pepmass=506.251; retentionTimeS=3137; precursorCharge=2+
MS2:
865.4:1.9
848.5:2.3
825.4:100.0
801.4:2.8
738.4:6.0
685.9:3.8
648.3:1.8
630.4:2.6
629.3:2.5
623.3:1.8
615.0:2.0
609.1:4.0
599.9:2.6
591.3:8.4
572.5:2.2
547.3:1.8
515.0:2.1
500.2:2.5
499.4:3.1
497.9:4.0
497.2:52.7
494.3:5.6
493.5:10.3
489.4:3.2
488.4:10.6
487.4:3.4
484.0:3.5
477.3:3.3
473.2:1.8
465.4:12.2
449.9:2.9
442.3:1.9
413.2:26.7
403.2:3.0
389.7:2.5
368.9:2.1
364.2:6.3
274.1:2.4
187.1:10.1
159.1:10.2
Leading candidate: SVSFNLGC(cam)K
Match probability: 0.99
Modifications: carbamidomethylation on C8
Chemical formula: C43H70N12O14S
Calculated monoisotopic mass: 1010.4855 Da
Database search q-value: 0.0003
Protein match: Transient receptor potential cation channel subfamily C member 5 (Trpc5, Q8VD38)
Location: 797-805
Measured neutral mass: 1010.487 Da
Labelled peaks: 159.1 (a2) | 187.1 (b2) | 274.1 (b3) | 364.2 (y3) | 403.2 (b4-H2O) | 413.2 (y7 2+) | 477.3 (y4) | 497.2 (parent-H2O 2+) | 591.3 (y5) | 630.4 (b6-H2O) | 648.3 (b6) | 738.4 (y6) | 825.4 (y7) | 848.5 (b8-NH3) | 865.4 (b8)

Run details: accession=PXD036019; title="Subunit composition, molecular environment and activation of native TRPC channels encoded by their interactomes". The study's record names Mus musculus and Rattus norvegicus. The sample: material: brain plasma membrane-enriched fraction; extract: solubilised in ComplexioLyte CL-91. The digestion used trypsin. Fragment masses are of low resolution, good to about 0.5 m/z.